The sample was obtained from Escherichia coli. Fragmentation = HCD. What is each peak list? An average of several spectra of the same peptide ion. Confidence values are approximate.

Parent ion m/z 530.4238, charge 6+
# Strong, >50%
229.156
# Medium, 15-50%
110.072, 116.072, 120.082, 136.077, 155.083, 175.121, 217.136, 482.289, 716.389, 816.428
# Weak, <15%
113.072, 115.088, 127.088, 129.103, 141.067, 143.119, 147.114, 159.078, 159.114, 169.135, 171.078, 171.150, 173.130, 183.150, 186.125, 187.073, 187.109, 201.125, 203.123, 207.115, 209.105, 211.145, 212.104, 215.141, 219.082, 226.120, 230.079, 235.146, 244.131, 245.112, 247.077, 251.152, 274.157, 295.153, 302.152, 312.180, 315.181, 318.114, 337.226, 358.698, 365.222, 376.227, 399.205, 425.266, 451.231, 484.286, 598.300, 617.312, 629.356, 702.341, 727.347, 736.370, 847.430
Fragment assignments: y1 +R (175.121); y2 +H (312.180); y3 +I (425.266); y4 +G (482.289); y5 +F (629.356); y5^2+ (315.181); y6 +S (716.389); y6^2+ (358.698); y7 +M (847.430); b2 +AD (187.073); b3 +M (318.114); y2-NH3 (295.153); a2 (159.078); internal MVA (302.152); immonium H (110.072); immonium F (120.082); immonium Y (136.077)
Leading candidate: ADMVAHVFHSVASKYDVMNDLMSFGIHR [highly likely, 90%]
Mods: none
Chemical formula: C140H213N39O40S3
Monoisotopic mass: 3176.4994 Da
From protein: Ubiquinone/menaquinone biosynthesis C-methyltransferase UbiE (ubiE, P0A887)
Taxon: Escherichia coli
Stretches of unproven order: A1-D2, V4-L21